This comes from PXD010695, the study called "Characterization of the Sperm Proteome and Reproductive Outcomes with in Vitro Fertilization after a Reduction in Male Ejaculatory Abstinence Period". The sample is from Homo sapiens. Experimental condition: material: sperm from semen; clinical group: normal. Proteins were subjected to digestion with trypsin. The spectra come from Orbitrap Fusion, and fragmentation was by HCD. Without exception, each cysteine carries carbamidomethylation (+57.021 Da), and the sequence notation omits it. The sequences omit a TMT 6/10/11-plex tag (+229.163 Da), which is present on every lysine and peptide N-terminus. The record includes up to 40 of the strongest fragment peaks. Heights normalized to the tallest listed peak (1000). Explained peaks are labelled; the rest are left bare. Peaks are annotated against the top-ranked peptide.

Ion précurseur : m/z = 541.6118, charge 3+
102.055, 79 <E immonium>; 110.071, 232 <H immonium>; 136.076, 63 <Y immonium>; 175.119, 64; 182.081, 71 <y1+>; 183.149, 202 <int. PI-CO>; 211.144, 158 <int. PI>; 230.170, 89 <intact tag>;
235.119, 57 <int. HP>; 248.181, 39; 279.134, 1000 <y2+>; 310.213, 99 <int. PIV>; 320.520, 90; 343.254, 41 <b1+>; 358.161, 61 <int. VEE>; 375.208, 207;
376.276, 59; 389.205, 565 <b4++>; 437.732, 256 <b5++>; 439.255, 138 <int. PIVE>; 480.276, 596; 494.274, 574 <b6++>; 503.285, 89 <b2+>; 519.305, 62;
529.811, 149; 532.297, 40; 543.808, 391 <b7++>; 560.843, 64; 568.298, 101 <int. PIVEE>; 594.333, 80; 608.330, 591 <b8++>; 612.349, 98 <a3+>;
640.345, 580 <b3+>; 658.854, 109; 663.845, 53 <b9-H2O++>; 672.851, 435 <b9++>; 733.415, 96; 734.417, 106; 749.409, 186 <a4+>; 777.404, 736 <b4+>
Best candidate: LCHHPIVEEPY
ID confidence: firm
Chemical formula: C71[13C]4H112N17[15N]O20S; Precursor error: +0.6 ppm; Matched intensity: 80%; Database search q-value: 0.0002; Source protein: Nucleoside diphosphate kinase homolog 5 (NME5, P56597); Protein's organism: Homo sapiens; Order not fixed by the main ion series: none